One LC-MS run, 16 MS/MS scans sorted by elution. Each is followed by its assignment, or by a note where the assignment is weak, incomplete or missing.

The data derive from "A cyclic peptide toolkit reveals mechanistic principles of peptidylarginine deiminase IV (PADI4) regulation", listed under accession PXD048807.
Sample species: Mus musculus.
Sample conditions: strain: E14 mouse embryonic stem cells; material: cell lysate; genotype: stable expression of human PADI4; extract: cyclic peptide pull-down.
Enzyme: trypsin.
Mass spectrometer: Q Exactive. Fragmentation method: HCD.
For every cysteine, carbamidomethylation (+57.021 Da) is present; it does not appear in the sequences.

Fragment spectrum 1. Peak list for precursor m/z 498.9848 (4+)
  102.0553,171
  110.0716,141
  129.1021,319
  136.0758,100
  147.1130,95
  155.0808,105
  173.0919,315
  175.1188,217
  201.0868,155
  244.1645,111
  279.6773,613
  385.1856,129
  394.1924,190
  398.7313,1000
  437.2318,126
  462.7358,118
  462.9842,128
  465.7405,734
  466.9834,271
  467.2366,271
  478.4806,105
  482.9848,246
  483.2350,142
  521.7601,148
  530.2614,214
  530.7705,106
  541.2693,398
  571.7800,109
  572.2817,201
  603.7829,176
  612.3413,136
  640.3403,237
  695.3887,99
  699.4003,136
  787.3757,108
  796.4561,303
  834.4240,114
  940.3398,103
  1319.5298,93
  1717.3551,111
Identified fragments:
175.1188  y1
279.6773  y5 2+
437.2318  y8 2+
465.7405  y9 2+
530.2614  y10 2+
603.7829  y11 2+
541.2693  b5
640.3403  b6
787.3757  b7
394.1924  b7 2+
571.7800  y11-CH4SO 2+
385.1856  b7-H2O 2+
612.3413  a6
482.9848  prec-CH4SO 4+
102.0553  imm E
483.2350  prec-CH4SO 4+ iso1
Sequences that fit:
1. TGRPEVM[+15.9949]M[+15.9949]EGAEDGLGRR - probable
Calculated monoisotopic mass: 1991.9153 Da
Bond coverage: 8 of 17

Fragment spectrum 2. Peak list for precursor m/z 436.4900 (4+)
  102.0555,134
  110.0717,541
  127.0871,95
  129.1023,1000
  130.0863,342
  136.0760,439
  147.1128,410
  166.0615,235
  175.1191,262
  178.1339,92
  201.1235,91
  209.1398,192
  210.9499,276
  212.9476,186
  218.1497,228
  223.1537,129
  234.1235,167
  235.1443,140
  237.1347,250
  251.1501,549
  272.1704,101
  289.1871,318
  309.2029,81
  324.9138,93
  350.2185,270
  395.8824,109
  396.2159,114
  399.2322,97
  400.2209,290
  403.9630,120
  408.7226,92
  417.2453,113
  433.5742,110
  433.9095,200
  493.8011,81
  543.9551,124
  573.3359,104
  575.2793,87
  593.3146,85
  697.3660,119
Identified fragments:
147.1128  y1
218.1497  y2
289.1871  y3
417.2453  y4
493.8011  y9 2+
697.3660  y12 2+
543.9551  y14 3+
251.1501  b2
350.2185  b3
129.1023  y1-H2O
130.0863  y1-NH3
201.1235  y2-NH3
399.2322  y4-H2O
400.2209  y4-NH3
223.1537  a2
209.1398  internal HV-CO
237.1347  internal HV
102.0555  imm E
110.0717  imm H
136.0760  imm Y
Sequences that fit:
1. IHVYEDKKEALQAAK - confident
Calculated monoisotopic mass: 1741.9363 Da
Bond coverage: 8 of 14

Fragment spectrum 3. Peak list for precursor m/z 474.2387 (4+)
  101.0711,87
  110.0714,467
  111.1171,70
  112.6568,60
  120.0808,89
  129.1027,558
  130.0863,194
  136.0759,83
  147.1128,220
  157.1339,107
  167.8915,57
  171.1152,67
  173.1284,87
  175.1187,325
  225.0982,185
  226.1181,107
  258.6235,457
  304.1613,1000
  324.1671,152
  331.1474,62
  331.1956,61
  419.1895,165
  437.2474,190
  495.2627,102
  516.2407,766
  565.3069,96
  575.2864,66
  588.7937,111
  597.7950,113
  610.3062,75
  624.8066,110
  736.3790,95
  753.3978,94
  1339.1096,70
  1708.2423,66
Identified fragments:
175.1187  y1
304.1613  y2
419.1895  y3
516.2407  y4
258.6235  y4 2+
225.0982  b2
324.1671  b3
437.2474  b4
565.3069  b5
736.3790  b7
597.7950  b11 2+
588.7937  b11-H2O 2+
624.8066  b12-NH3 2+
101.0711  imm Q
110.0714  imm H
Sequences that fit:
1. HSVIQNGKENSAIPDER - confident
Calculated monoisotopic mass: 1892.9341 Da
Bond coverage: 10 of 16

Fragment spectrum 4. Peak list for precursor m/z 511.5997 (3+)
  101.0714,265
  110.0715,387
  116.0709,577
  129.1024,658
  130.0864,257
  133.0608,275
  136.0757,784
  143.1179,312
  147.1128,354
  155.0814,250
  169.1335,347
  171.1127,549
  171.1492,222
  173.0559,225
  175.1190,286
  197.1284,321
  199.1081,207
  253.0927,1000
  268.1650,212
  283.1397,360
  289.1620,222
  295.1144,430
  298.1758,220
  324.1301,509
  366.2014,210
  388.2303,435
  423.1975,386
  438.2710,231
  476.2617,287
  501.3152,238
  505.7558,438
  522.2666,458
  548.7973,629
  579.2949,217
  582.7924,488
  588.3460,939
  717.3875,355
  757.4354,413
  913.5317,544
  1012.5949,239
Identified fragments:
147.1128  y1
505.7558  y9 2+
582.7924  y11 2+
199.1081  b2
298.1758  b3
717.3875  b8
129.1024  y1-H2O
130.0864  y1-NH3
579.2949  b12-H2O 2+
171.1127  a2
268.1650  internal PVA
110.0715  imm H
Sequences that fit:
1. TPVAPGPPSHFSPNK - probable
Calculated monoisotopic mass: 1531.7783 Da
Bond coverage: 6 of 14
Apparently also in the isolation window: DHAVVVGVYRPPPK, charge 3, m/z 511.96; its peaks: b2 253.0927, b3 324.1301, b4 423.1975, y4 438.2710, b5 522.2666, y6 757.4354, y9 1012.5949

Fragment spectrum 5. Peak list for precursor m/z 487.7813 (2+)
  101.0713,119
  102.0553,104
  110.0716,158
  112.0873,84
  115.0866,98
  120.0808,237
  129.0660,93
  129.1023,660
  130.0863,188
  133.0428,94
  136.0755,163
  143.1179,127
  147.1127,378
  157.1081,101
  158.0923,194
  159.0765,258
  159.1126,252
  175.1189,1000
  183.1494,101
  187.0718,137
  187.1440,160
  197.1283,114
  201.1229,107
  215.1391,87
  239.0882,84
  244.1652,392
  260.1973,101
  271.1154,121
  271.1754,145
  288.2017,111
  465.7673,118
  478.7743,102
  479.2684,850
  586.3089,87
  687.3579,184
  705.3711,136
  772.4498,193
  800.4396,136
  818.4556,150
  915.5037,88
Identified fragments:
175.1189  y1
288.2017  y2
705.3711  y6
818.4556  y7
586.3089  b5
687.3579  b6
800.4396  b7
157.1081  y1-H2O
158.0923  y1-NH3
271.1754  y2-NH3
772.4498  a7
478.7743  prec-H2O 2+
479.2684  prec-NH3 2+
112.0873  imm R-NH3
Sequences that fit:
1. RLNMATLR - confident
Calculated monoisotopic mass: 973.5491 Da
Bond coverage: 5 of 7

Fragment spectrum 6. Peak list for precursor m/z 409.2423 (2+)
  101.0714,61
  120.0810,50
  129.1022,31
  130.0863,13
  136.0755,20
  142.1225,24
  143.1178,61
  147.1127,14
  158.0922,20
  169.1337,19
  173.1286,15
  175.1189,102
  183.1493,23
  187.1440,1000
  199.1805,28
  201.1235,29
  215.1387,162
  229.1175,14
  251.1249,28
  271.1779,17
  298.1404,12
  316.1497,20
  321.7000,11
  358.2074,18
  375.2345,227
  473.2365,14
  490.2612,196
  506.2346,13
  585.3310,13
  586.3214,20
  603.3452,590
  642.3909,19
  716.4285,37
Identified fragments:
175.1189  y1
375.2345  y3
490.2612  y4
603.3452  y5
716.4285  y6
215.1387  b2
158.0922  y1-NH3
271.1779  y2-NH3
358.2074  y3-NH3
473.2365  y4-NH3
585.3310  y5-H2O
586.3214  y5-NH3
187.1440  a2
173.1286  internal SL-CO
201.1235  internal SL
229.1175  internal LD
298.1404  internal LDS-H2O
316.1497  internal LDS
Sequences that fit:
1. TLLDSLR - confident
Calculated monoisotopic mass: 816.4705 Da
Bond coverage: 5 of 6

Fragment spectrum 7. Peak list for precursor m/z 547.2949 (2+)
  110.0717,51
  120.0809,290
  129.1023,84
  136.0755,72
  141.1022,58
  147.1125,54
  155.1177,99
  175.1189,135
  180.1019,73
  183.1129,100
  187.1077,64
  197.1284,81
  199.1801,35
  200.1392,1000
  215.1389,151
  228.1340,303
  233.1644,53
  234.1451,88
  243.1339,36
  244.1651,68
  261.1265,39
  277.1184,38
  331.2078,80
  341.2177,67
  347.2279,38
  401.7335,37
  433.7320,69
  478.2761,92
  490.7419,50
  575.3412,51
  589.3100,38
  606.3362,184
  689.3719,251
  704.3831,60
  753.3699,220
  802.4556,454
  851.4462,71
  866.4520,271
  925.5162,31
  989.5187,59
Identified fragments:
175.1189  y1
331.2078  y3
478.2761  y4
606.3362  y5
753.3699  y6
866.4520  y7
433.7320  y7 2+
228.1340  b2
341.2177  b3
589.3100  y5-NH3
689.3719  y6-CH4SO
802.4556  y7-CH4SO
401.7335  y7-CH4SO 2+
200.1392  a2
261.1265  internal IM[+15.9949]
120.0809  imm F
Sequences that fit:
1. NIIM[+15.9949]QFGVR - confident
Calculated monoisotopic mass: 1092.5750 Da
Bond coverage: 6 of 8

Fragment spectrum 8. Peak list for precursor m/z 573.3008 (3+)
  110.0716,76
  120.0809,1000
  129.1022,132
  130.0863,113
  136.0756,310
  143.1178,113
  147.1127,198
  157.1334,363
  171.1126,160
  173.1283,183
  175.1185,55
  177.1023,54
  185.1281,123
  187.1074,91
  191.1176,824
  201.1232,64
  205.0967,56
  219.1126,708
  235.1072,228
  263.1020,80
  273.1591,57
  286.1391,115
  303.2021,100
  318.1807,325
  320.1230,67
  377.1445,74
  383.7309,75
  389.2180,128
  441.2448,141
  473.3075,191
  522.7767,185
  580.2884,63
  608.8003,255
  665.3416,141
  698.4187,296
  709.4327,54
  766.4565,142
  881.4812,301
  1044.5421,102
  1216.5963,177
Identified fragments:
147.1127  y1
205.0967  b2
320.1230  b3
129.1022  y1-H2O
130.0863  y1-NH3
177.1023  a2
110.0716  imm H
120.0809  imm F
Sequences that fit:
1. FGDFLQHSPTILQSK - possible

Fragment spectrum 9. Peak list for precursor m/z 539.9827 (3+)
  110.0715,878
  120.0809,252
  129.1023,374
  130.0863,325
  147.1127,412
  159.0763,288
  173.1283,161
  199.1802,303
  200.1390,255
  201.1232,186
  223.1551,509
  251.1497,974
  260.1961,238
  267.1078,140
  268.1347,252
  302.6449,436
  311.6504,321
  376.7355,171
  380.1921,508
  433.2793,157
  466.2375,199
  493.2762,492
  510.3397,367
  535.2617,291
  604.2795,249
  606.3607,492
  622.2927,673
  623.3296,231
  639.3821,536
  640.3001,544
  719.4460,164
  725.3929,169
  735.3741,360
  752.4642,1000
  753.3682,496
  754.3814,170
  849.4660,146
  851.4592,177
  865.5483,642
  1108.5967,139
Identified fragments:
147.1127  y1
260.1961  y2
510.3397  y4
639.3821  y5
752.4642  y6
376.7355  y6 2+
865.5483  y7
433.2793  y7 2+
251.1497  b2
466.2375  b4
640.3001  b6
1108.5967  b10
623.3296  b11 2+
129.1023  y1-H2O
130.0863  y1-NH3
535.2617  b5-H2O
268.1347  b5-H2O 2+
622.2927  b6-H2O
311.6504  b6-H2O 2+
735.3741  b7-H2O
223.1551  a2
173.1283  internal LS-CO
201.1232  internal LS
267.1078  internal EH
380.1921  internal LEH
493.2762  internal LLEH
110.0715  imm H
Sequences that fit:
1. HLSQSSLLLEHLLK - confident
Calculated monoisotopic mass: 1616.9250 Da
Bond coverage: 10 of 13

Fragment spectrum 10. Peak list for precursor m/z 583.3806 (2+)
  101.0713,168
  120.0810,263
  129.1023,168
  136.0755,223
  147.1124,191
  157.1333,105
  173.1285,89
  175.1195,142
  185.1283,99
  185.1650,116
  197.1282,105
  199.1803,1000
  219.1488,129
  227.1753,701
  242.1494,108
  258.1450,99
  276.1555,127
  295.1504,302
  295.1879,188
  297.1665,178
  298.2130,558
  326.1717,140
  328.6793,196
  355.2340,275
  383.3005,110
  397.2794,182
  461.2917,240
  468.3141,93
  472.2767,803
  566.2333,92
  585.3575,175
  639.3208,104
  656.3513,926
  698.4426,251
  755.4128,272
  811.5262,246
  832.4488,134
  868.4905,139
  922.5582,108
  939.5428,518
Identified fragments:
147.1124  y1
276.1555  y2
472.2767  y4
585.3575  y5
698.4426  y6
811.5262  y7
227.1753  b2
355.2340  b3
468.3141  b4
129.1023  y1-H2O
258.1450  y2-H2O
922.5582  y8-NH3
461.2917  y8-H2O 2+
199.1803  a2
197.1282  internal PV
242.1494  internal LQ
326.1717  internal PVE
101.0713  imm Q
Sequences that fit:
1. LLQLLLPVEK - confident
Calculated monoisotopic mass: 1164.7482 Da
Bond coverage: 7 of 9
Apparently also in the isolation window: ILALVPPWTR, charge 2, m/z 583.36; its peaks: y1 175.1195, b3 298.2130, y5 656.3513, y6 755.4128, y8 939.5428

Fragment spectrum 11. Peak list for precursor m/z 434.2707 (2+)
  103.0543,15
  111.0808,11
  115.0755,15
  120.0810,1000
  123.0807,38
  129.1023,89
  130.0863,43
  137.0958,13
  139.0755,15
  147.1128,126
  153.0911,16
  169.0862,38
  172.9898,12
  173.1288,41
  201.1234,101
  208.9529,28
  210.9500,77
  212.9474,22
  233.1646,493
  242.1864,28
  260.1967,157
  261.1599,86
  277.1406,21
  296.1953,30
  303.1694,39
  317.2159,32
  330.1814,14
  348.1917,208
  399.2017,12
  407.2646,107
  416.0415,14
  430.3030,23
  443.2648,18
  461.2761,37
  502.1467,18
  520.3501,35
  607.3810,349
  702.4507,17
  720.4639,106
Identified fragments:
147.1128  y1
260.1967  y2
407.2646  y3
520.3501  y4
607.3810  y5
720.4639  y6
261.1599  b2
348.1917  b3
461.2761  b4
129.1023  y1-H2O
130.0863  y1-NH3
242.1864  y2-H2O
702.4507  y6-H2O
330.1814  b3-H2O
443.2648  b4-H2O
233.1646  a2
173.1288  internal LS-CO
201.1234  internal LS
120.0810  imm F
Sequences that fit:
1. FLSIFLK - likely
2. FLSLFLK - unlikely
The sequence fits with Ile and with Leu.

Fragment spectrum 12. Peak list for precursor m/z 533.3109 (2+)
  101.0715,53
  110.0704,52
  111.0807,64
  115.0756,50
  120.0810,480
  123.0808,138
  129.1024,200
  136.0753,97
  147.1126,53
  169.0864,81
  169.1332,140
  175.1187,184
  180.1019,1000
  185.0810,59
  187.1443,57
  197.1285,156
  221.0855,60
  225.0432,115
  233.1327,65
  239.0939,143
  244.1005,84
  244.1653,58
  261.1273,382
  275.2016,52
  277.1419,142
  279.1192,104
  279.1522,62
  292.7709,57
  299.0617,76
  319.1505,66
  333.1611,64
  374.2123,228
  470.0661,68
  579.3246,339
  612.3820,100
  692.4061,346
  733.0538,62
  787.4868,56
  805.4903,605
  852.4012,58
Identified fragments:
175.1187  y1
579.3246  y5
692.4061  y6
805.4903  y7
261.1273  b2
374.2123  b3
787.4868  y7-H2O
197.1285  b2-CH4SO
233.1327  a2
120.0810  imm F
Sequences that fit:
1. LM[+15.9949]LLGSIFR - confident
Calculated monoisotopic mass: 1064.6052 Da
Bond coverage: 4 of 8

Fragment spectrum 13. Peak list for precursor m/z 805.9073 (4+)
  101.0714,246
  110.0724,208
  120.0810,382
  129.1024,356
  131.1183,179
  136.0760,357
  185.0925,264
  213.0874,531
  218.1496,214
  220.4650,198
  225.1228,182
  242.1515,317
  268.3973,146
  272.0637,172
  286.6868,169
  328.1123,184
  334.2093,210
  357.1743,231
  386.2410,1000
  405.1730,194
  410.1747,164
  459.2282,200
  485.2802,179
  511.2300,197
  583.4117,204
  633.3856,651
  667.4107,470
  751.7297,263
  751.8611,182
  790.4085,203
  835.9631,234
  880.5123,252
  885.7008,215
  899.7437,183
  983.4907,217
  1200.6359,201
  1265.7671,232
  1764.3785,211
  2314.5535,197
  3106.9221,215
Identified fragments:
218.1496  y2
386.2410  y4
667.4107  y7
334.2093  y7 2+
1265.7671  y12
633.3856  y12 2+
751.7297  y20 3+
242.1515  b2
357.1743  b3
129.1024  y1-H2O
225.1228  b2-NH3
185.0925  internal DP-CO
213.0874  internal DP
328.1123  internal DPD
405.1730  internal EFQ
101.0714  imm Q
120.0810  imm F
136.0760  imm Y
Sequences that fit:
1. LQDFFTTDPDLEEFQEPPKLYPAIPAAK - probable
Calculated monoisotopic mass: 3219.6016 Da
Bond coverage: 7 of 27

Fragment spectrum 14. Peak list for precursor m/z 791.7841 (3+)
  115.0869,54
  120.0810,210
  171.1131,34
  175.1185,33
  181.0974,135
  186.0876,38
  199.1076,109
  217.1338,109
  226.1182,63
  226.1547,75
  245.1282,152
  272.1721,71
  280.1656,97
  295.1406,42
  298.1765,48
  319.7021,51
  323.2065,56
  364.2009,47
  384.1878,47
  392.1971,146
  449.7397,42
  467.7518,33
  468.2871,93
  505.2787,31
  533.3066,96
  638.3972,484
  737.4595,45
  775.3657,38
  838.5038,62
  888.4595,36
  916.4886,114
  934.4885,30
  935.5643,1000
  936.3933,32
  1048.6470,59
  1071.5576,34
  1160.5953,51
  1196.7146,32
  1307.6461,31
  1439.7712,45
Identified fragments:
175.1185  y1
272.1721  y2
638.3972  y6
319.7021  y6 2+
737.4595  y7
838.5038  y8
935.5643  y9
468.2871  y9 2+
1048.6470  y10
934.4885  b9
467.7518  b9 2+
533.3066  b5-H2O
916.4886  b9-H2O
199.1076  a2
171.1131  internal GL
217.1338  internal PF-CO
226.1182  internal PQ
226.1547  internal PK
245.1282  internal PF
280.1656  internal PTV-H2O
295.1406  internal FF
298.1765  internal PTV
323.2065  internal PPK
384.1878  internal PQSA
392.1971  internal PFF
505.2787  internal PFFI
120.0810  imm F
Sequences that fit:
1. EPPKVPQSAPFFIPTVPGLVPR - probable
Calculated monoisotopic mass: 2372.3256 Da
Bond coverage: 8 of 21

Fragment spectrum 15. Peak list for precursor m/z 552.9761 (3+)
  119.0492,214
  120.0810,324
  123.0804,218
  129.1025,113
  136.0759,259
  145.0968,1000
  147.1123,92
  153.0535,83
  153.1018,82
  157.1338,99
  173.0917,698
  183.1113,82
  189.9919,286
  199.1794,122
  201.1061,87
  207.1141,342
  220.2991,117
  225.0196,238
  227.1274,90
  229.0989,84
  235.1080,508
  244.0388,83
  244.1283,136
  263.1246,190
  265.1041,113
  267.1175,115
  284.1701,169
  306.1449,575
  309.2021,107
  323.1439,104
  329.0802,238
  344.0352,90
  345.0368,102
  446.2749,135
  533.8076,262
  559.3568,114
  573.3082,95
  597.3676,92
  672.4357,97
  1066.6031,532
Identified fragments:
147.1123  y1
284.1701  y2
597.3676  y5
1066.6031  y9
533.8076  y9 2+
173.0917  b2
244.1283  b3
129.1025  y1-H2O
145.0968  a2
306.1449  internal AAY
136.0759  imm Y
Sequences that fit:
1. TAAYAIPMLQSLLHK - probable
Calculated monoisotopic mass: 1655.9069 Da
Bond coverage: 6 of 14

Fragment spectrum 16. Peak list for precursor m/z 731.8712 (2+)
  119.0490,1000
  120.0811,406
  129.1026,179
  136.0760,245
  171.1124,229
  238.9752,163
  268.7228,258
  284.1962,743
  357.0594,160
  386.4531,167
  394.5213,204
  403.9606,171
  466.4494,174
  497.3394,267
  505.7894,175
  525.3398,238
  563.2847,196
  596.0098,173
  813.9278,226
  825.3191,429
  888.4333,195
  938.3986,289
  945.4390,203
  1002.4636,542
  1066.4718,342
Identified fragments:
825.3191  y7
938.3986  y8
1066.4718  y10
171.1124  b2
284.1962  b3
525.3398  b6
945.4390  y9-CH4SO
1002.4636  y10-CH4SO
Sequences that fit:
1. LGLLGALMAEDGM[+15.9949]R - possible
2. LGLLGALM[+15.9949]AEDGMR - possible
The fragments leave the site open.